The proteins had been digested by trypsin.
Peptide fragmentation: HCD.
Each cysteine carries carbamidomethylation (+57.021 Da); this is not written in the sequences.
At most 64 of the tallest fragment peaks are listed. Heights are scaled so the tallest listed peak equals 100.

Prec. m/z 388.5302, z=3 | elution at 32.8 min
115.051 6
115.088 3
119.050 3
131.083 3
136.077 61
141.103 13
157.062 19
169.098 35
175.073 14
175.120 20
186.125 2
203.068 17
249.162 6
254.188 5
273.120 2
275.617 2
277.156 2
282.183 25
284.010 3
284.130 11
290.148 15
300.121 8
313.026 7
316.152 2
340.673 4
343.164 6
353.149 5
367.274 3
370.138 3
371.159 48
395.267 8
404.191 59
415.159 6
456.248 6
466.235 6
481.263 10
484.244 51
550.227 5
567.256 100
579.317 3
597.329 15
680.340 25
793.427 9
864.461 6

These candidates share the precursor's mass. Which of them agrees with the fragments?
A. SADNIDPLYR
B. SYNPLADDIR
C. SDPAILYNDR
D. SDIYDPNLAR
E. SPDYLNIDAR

Pick C, SDPAILYNDR. Matched b and y ions: 1 for A, 1 for B, 15 for C, 4 for D and 3 for E.

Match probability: 99%
Fragment annotation: 136.08 [imm Y], 141.10 [internal PA-CO], 169.10 [internal PA], 175.07 [a2], 175.12 [y1], 203.07 [b2], 249.16 [internal LY-CO], 273.12 [y2-NH3], 275.62 [y4-NH3++], 277.16 [internal LY], 282.18 [internal PAI], 284.13 [y4++], 290.15 [y2], 300.12 [b3], 340.67 [y5++], 343.16 [a4], 353.15 [b4-H2O], 371.16 [b4], 395.27 [internal PAIL], 404.19 [y3], 456.25 [a5], 466.24 [b5-H2O], 481.26 [y8++], 484.24 [b5], 550.23 [y4-NH3], 567.26 [y4], 579.32 [b6-H2O], 597.33 [b6], 680.34 [y5], 793.43 [y6], 864.46 [y7]